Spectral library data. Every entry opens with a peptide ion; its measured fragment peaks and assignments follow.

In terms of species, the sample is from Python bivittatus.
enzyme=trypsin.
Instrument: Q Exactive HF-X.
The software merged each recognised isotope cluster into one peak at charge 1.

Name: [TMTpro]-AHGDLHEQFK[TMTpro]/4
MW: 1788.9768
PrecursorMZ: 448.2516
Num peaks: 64
110.072 999 immonium H
120.069 16
120.081 181 immonium F
147.076 16
166.061 13
167.081 27
175.119 40
184.108 17
185.092 15
209.686 31
223.155 28
230.170 42
231.113 34
233.180 20
234.124 13
240.098 36
243.161 62
267.109 31 HE internal
283.650 32
299.698 16 y2^2
305.214 119 tag ion
307.193 15
307.658 16
310.114 22 HGD internal
323.225 60
339.657 15
348.256 75 a1
354.721 23
359.226 25
376.251 328 b1
380.192 22 LHE internal
388.288 42
395.205 39
419.257 66
423.198 39 HGDL internal
451.320 336 y1
501.293 49
513.310 100 b2
552.241 24
566.294 31
570.333 24 b3
598.389 199 y2
631.337 21
680.299 22
685.359 530 b4
689.300 19
695.334 26
709.420 68 y3-17
726.447 41 y3
770.448 93 a5
798.443 275 b5
855.490 37 y4
889.498 29
907.506 311 a6
935.501 188 b6
970.482 15
992.548 23 y5
1036.547 31 a7
1064.543 129 b7
1081.570 94
1192.602 68 b8
1277.680 17 y8
1485.776 21
1628.925 17
Conf.: confident, 99%

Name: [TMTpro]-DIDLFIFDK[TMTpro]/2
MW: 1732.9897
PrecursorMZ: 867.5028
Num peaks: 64
110.072 77
120.081 89 immonium F
136.076 102
173.150 36
175.119 66
179.170 27
230.171 252
232.177 22
233.181 94
305.215 177 tag ion
322.241 17
323.225 91
348.257 17
376.187 20 DLF internal
388.289 80
418.299 28
420.242 355 b1
421.311 25
450.319 20
451.321 550 y1
489.271 20 IDLF internal
505.331 37 a2
533.326 113 b2
542.274 31
550.354 17
558.297 20
566.348 181 y2
622.337 26
632.396 40
635.406 76
648.353 589 b3
671.382 19
713.416 357 y3
733.443 77 a4
761.437 364 b4
785.402 44
792.473 32
826.500 216 y4
880.511 128 a5
908.506 592 b5
931.533 32
944.538 56
973.570 168 y5
993.597 27 a6
1021.591 316 b6
1086.653 186 y6
1127.563 19
1140.665 18 a7
1159.642 21
1168.660 79 b7
1182.594 18
1201.681 67 y7
1283.686 225 b8
1301.695 25
1314.763 83 y8
1429.786 51
1504.836 57
1554.845 50
1558.859 18
1559.856 54
1572.859 320
1577.877 731
1715.986 40
1734.000 999 parent
Conf.: confident, 99%

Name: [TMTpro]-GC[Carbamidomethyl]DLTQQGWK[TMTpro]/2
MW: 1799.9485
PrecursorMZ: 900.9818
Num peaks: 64
159.092 19 immonium W
173.150 20
179.170 15
230.170 211
232.177 40
233.180 65
248.194 14
305.215 130 tag ion
323.225 26
362.237 72 b1
388.288 48
451.320 339 y1
494.272 25 a2
522.267 39 b2
637.294 416 b3
637.400 128 y2
694.421 318 y3
722.383 34 a4
750.378 176 b4
804.469 28 y4-18
805.453 72 y4-17
807.394 20
822.480 147 y4
823.429 29 a5
833.414 36 b5-18
851.426 172 b5
868.451 49
932.531 19
933.514 56 y5-17
935.453 14
950.539 83 y5
951.482 33
961.474 54 b6-18
979.484 193 b6
996.511 60
1009.551 27
1051.587 130 y6
1079.549 43 a7
1089.526 21 b7-18
1107.543 199 b7
1146.546 15 b8-18
1146.655 20 y7-18
1164.563 155 b8
1164.670 124 y7
1279.697 26 y8
1322.650 85 a9
1335.608 18
1340.630 15
1350.645 91 b9
1368.658 30
1415.673 23
1439.730 23 y9
1489.717 38
1496.749 80
1553.784 17
1568.782 39
1571.795 81
1622.798 95
1626.810 165
1640.820 416
1644.835 894
1756.931 16
1782.931 118
1800.956 999 parent
Conf.: confident, 99%

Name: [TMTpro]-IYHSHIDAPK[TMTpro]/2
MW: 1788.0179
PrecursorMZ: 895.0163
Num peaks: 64
110.072 31 immonium H
175.119 22
179.170 18
210.045 20
225.098 19 HS internal
230.170 73
232.177 21
233.180 75
301.130 18 YH internal
305.214 117 tag ion
323.225 26
388.288 35
390.303 126 a1
418.299 330 b1
451.320 143 y1
548.373 539 y2
553.367 28 a2
581.362 217 b2
590.267 21
619.410 360 y3
690.427 99 a3
718.421 191 b3
734.437 186 y4
753.332 40
777.458 46 a4
787.442 30 b4-18
805.453 151 b4
823.442 24
824.369 36
828.456 17
831.517 75
847.521 99 y5
867.535 18
910.475 17
914.518 84 a5
916.494 17
924.502 56 b5-18
942.512 216 b5
984.580 130 y6
1009.486 55
1014.501 41
1027.601 54 a6
1053.603 19 y7-18
1055.597 124 b6
1071.613 150 y7
1080.522 38
1085.537 34
1152.613 25 b7-18
1170.623 550 b7
1208.671 86 y8
1210.598 25
1213.666 36 a8
1241.660 216 b8
1371.734 115 y9
1484.821 42
1556.852 43
1559.862 24
1610.873 60
1614.894 62
1627.891 410
1632.908 376
1771.013 88
1787.903 57
1789.023 999 parent
Conf.: confident, 99%

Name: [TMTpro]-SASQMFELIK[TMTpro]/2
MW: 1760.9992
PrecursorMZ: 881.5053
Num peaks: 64
110.072 214
120.081 232 immonium F
136.076 112
154.159 60
158.092 40
173.149 42
175.119 144
175.156 41
179.170 46
230.170 547
232.177 63
233.180 135
244.093 52
248.194 41
288.203 33
305.214 402 tag ion
323.225 392
364.251 48 a1
388.287 150
390.304 78
392.246 253 b1
404.284 56
418.298 296
424.287 33
435.288 47 a2
442.252 40
442.274 60
451.320 999 y1
463.284 126 b2
465.245 49
499.272 41
532.386 50
550.316 164 b3
564.404 299 y2
645.426 34
650.377 55 a4
660.362 45 b4-18
677.487 195 y3
678.375 377 b4
713.391 138
761.433 35
781.419 82 a5
792.390 39 b5-17
806.530 112 y4
809.414 342 b5
918.484 75
953.595 79 y5
954.602 100
956.483 100 b6
957.486 179
1002.496 98
1057.527 73 a7
1084.640 116 y6
1085.524 637 b7
1199.611 491
1300.731 46
1312.696 238
1371.770 38
1458.801 39
1580.850 35
1589.873 37
1601.856 180
1604.870 158
1606.893 774
Conf.: confident, 99%